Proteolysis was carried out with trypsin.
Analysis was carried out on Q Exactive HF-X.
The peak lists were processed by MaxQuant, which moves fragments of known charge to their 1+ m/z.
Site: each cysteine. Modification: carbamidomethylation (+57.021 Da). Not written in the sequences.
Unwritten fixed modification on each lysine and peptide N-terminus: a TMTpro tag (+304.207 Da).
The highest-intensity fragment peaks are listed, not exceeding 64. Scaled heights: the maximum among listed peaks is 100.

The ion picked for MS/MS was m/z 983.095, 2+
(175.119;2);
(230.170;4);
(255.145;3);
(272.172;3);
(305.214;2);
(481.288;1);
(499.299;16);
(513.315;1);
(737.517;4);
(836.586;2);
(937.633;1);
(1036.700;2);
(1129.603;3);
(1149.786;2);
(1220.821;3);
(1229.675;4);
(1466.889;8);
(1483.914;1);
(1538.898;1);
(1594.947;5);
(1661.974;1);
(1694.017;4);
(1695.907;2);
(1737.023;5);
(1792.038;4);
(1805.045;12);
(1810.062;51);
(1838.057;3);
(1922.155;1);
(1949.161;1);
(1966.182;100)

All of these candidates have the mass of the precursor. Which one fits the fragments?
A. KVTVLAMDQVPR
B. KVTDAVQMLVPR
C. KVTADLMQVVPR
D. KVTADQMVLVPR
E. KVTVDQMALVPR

The answer is KVTVLAMDQVPR, option A. Tally of matched b and y ions: 13 for A, 8 for B, 8 for C, 8 for D and 9 for E.

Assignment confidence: 99%
Annotated peaks: 175.12: y1; 255.15: y2-NH3; 272.17: y2; 305.21: whole tag; 481.29: y4-H2O; 499.30: y4; 737.52: b1; 836.59: b2; 937.63: b3; 1036.70: b4; 1129.60: y10; 1149.79: b5; 1220.82: b6; 1466.89: b8; 1594.95: b9; 1694.02: b10